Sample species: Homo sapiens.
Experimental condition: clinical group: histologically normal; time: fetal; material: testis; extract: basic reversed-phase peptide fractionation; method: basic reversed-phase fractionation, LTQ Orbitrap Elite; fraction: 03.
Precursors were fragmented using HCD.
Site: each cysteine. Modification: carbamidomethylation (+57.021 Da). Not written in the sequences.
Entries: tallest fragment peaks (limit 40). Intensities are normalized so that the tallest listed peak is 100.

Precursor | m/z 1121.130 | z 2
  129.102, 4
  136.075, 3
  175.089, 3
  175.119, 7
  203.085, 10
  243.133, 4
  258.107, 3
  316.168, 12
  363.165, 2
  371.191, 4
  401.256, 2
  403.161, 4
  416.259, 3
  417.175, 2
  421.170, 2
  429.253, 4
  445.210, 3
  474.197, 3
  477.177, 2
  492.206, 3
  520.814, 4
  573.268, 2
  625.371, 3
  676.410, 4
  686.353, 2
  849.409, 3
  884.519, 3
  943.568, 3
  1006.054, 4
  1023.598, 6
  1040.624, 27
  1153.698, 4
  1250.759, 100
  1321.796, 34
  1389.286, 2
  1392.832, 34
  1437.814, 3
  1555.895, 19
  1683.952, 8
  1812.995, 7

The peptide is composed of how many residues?
21 amino acid residues.

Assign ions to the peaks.
mz,ion
175.119,y1
416.259,y4
676.410,y6
943.568,y9
1040.624,y10
520.814,y10++
1153.698,y11
1250.759,y12
1321.796,y13
1392.832,y14
1555.895,y15
1683.952,y16
1812.995,y17
203.085,b2
316.168,b3
429.253,b4
686.353,b6
849.409,b7
1023.598,y10-NH3
175.089,a2
401.256,a4
243.133,internal IE
258.107,internal EQ
363.165,internal QYA
371.191,internal IEQ
403.161,internal EQY-H2O
421.170,internal EQY
492.206,internal EQYA
625.371,internal PPAVFL
136.075,Y immonium

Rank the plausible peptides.
MALIEQYAAPLPPAVFLGLAR (99%)

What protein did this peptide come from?
Farnesyl pyrophosphate synthase (FDPS, P14324), residues 392 to 412.

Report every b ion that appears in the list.
b2, b3, b4, b6 and b7.

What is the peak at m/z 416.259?
The identity of the m/z 416.259 peak is y4: the last 4 residues (GLAR), charge 1+.